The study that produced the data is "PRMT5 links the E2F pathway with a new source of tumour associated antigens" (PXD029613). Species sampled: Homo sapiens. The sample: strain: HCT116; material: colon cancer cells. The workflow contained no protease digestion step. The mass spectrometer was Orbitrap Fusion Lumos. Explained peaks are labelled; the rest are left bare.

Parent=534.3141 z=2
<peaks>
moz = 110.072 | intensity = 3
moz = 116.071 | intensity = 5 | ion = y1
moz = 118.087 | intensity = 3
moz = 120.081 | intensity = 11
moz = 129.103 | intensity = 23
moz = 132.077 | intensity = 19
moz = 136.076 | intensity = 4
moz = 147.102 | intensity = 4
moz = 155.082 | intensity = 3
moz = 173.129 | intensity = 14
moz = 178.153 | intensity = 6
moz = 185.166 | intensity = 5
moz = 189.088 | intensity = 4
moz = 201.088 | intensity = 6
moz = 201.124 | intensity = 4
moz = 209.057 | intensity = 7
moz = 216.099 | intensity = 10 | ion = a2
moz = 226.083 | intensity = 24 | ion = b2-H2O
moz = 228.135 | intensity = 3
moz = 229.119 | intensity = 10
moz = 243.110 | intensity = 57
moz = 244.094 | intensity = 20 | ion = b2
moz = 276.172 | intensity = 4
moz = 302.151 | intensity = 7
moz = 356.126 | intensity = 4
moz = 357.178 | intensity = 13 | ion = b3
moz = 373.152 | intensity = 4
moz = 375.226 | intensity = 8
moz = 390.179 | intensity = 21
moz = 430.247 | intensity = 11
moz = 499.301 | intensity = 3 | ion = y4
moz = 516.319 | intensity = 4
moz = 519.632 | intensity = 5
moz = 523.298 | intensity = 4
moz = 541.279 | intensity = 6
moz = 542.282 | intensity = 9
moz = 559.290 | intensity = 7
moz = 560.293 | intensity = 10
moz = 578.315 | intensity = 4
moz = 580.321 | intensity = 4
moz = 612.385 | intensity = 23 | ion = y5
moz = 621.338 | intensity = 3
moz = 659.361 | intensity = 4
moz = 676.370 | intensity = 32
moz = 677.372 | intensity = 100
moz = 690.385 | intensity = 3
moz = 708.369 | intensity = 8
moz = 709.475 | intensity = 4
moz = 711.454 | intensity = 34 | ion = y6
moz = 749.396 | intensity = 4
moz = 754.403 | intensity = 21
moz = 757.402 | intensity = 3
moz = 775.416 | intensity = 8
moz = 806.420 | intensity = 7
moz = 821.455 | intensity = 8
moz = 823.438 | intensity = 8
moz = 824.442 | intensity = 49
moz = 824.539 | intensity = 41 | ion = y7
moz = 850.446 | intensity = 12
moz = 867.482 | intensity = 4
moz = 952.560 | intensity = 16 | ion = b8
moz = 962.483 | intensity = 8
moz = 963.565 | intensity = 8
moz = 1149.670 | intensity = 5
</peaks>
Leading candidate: NELVIRVQP
Reliability: 99%
Other contenders: none
PTMs: none; Chemical formula: C47H82N14O14; Precursor mass error: +0.1 ppm; Bond coverage: 5 of 8; Protein match: Glucose-6-phosphate 1-dehydrogenase (G6PD, P11413); Observed mass: 1066.614 Da; Residues the ladder does not order: N1-E2, R6-Q8
Probably mixed in: NQFPGFKEV/2 at m/z 533.27, with y1 118.087, b2 243.110, y3 375.226, b3 390.179, y6 676.370, y7 823.438